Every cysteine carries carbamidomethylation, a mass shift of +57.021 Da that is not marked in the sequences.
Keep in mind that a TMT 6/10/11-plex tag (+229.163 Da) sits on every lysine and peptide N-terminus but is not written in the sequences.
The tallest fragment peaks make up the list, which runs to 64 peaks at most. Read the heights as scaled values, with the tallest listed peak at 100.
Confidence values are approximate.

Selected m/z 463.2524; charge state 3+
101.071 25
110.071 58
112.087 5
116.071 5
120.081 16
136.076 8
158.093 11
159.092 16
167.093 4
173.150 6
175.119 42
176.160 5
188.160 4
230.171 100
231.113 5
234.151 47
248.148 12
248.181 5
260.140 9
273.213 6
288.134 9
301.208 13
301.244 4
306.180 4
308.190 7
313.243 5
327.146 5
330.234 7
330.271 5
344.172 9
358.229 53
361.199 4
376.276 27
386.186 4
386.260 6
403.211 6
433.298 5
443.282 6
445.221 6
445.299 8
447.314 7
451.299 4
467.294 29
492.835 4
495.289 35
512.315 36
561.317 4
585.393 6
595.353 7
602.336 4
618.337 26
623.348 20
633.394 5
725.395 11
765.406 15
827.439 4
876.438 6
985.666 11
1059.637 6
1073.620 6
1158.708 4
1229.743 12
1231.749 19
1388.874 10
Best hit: AGHQFGVTWR
Match confidence: 99%
Elemental formula: C61[13C]4H95N18[15N]O15; Mass error: -0.4 ppm; Protein: Small ribosomal subunit protein mS39 (PTCD3, Q96EY7); Residues the ladder does not order: V7-T8
What each peak is:
101.071 25 imm. Q
110.071 58 imm. H
112.087 5 imm. R-NH3
116.071 5 ?
120.081 16 imm. F
136.076 8 ?
158.093 11 y1-NH3
159.092 16 imm. W
167.093 4 ?
173.150 6 ?
175.119 42 y1
176.160 5 ?
188.160 4 ?
230.171 100 whole tag
231.113 5 ?
234.151 47 ?
248.148 12 b3²⁺
248.181 5 ?
260.140 9 int. TW-CO
273.213 6 a1
288.134 9 int. TW
301.208 13 b1
301.244 4 ?
306.180 4 ?
308.190 7 ?
313.243 5 ?
327.146 5 ?
330.234 7 a2
330.271 5 ?
344.172 9 y2-NH3
358.229 53 b2
361.199 4 y2
376.276 27 ?
386.186 4 ?
386.260 6 ?
403.211 6 ?
433.298 5 ?
443.282 6 ?
445.221 6 y3-NH3
445.299 8 ?
447.314 7 ?
451.299 4 ?
467.294 29 a3
492.835 4 ?
495.289 35 b3
512.315 36 ?
561.317 4 y4
585.393 6 ?
595.353 7 a4
602.336 4 ?
618.337 26 y5
623.348 20 b4
633.394 5 ?
725.395 11 ?
765.406 15 y6
827.439 4 b6
876.438 6 y7-NH3
985.666 11 ?
1059.637 6 ?
1073.620 6 ?
1158.708 4 ?
1229.743 12 ?
1231.749 19 ?
1388.874 10 ?

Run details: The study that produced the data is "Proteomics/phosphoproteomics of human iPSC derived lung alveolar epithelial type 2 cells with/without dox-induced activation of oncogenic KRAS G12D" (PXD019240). Source organism: Homo sapiens. The sample: strain: iPSC line with NKX2-1 GFP and SFTPC tdTomato reporters; material: iPSC-derived alveolar epithelial type 2 cells; genotype: doxycycline-inducible KRAS G12D in AAVS1; extract: whole proteome; tmt mix: doxycycline vs vehicle. The peptides come from proteins digested with trypsin. MS instrument: Q Exactive HF-X. Charge deconvolution was applied to those fragments whose charge was readable.